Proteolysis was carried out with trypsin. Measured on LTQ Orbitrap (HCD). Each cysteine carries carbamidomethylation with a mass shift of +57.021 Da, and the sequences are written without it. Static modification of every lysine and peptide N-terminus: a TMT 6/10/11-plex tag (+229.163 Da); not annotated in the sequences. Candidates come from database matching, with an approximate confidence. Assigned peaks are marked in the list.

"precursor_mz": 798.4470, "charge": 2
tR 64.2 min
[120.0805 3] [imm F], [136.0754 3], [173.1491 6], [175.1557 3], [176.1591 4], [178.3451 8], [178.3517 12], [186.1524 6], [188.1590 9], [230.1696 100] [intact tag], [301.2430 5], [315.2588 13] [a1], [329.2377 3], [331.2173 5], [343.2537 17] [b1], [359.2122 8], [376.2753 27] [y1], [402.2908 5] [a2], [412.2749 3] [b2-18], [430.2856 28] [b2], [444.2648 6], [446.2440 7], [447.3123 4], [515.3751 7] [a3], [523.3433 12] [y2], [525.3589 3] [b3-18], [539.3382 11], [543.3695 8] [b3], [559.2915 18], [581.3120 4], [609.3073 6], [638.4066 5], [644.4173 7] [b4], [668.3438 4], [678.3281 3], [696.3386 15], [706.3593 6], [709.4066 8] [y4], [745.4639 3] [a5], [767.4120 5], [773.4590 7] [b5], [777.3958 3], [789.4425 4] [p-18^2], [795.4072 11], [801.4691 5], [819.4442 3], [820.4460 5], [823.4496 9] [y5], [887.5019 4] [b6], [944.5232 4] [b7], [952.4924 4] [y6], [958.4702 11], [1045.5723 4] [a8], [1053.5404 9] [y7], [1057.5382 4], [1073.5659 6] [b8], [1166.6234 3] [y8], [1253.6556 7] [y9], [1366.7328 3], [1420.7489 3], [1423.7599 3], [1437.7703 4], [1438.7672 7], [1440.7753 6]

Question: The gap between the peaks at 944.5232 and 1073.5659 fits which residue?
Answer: Gap: 129.0427 | Match: glutamate (E) | Residue mass: 129.0426

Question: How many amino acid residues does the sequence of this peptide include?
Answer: The peptide has 10 residues.

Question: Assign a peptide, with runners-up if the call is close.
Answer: LSITENGEFK (probable, 90%)
Likely also present: ESYSVYVYK/2 at m/z 798.44, with b2 446.24, y2 539.34, b3 609.31, y3 638.41, b4 696.34, b5 795.41, y4 801.47, b6 958.47, b7 1057.54